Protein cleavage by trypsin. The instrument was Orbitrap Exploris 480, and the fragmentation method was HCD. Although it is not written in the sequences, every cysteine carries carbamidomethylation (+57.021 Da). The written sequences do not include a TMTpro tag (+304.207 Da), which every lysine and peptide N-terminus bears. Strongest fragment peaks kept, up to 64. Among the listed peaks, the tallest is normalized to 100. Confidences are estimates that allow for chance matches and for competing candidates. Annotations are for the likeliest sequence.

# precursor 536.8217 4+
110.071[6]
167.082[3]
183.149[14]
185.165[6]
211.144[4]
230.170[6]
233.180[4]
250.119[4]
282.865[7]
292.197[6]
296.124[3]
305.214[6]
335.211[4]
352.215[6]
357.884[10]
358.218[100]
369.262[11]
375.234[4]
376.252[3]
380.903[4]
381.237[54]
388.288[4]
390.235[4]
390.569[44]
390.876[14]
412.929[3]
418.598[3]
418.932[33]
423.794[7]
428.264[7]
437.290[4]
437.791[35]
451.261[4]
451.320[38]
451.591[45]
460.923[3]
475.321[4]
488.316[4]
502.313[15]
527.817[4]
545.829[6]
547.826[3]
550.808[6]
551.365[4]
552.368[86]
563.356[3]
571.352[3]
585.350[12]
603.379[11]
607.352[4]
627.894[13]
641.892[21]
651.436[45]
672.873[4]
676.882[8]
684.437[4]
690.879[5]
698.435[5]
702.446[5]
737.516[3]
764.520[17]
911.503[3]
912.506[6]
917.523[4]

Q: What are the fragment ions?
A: 451.320 [y1 +K] | 552.368 [y2 +T] | 651.436 [y3 +V] | 764.520 [y4 +L] | 737.516 [b1 +K] | 369.262 [b1²⁺] | 437.791 [b2²⁺ +H] | 292.197 [b2³⁺] | 502.313 [b3²⁺ +E] | 335.211 [b3³⁺] | 390.876 [b4³⁺ +S[Phospho]] | 690.879 [b6²⁺ +PL] | 460.923 [b6³⁺] | 585.350 [b5-H3PO4²⁺] | 641.892 [b6-H3PO4²⁺] | 698.435 [b7-H3PO4²⁺] | 110.071 [imm(H)] | 305.214 [tag ion]

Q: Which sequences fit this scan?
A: KHES[Phospho]PLLVTK - almost certain

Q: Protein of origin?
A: Run domain Beclin-1-interacting and cysteine-rich domain-containing protein (RUBCN, Q92622), residues 194 to 203.

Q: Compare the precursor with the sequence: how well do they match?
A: The calculated value is m/z 536.8220, and the resulting error is -0.5 ppm.